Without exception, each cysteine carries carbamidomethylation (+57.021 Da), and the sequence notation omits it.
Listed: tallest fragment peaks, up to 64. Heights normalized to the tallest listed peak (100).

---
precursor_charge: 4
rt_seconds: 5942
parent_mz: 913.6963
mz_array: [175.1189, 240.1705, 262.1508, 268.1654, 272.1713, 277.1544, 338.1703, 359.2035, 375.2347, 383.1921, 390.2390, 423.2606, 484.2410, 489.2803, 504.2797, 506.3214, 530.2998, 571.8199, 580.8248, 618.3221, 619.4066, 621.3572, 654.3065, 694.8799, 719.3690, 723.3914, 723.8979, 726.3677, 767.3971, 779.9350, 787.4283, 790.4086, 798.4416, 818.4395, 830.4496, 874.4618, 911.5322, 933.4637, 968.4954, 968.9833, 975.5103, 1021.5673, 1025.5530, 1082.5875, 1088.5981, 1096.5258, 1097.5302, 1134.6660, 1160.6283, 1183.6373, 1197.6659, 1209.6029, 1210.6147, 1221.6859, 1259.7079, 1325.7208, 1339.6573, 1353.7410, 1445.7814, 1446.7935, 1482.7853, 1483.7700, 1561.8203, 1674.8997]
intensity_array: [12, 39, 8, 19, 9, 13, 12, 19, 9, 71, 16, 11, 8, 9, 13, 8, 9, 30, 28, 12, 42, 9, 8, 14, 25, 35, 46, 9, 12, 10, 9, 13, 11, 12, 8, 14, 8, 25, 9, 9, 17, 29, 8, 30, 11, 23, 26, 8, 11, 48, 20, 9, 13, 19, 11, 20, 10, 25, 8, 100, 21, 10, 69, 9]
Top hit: IHTQEEALEVMDMLHSMGPDTVVITSSDLLSPR, probability 60%; other, probability 40%
Annotation: 175.1189 = y(1), 272.1713 = y(2), 359.2035 = y(3), 787.4283 = y(7), 874.4618 = y(8), 975.5103 = y(9), 1088.5981 = y(10)
Likely also present: GTETTLSLPIASDLELYDVTENSLR, 3+, precursor 913.13. Ions: 375.2347 = y(3), 489.2803 = y(4), 618.3221 = y(5), 719.3690 = y(6), 818.4395 = y(7), 933.4637 = y(8), 1096.5258 = y(9), 1209.6029 = y(10)

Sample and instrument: Origin (species): Bos taurus. Conditions of this sample: material: anterior pituitary; time: 21 weeks of age. The proteins had been digested by trypsin. MS2 spectra: HCD, acquired on Q Exactive HF.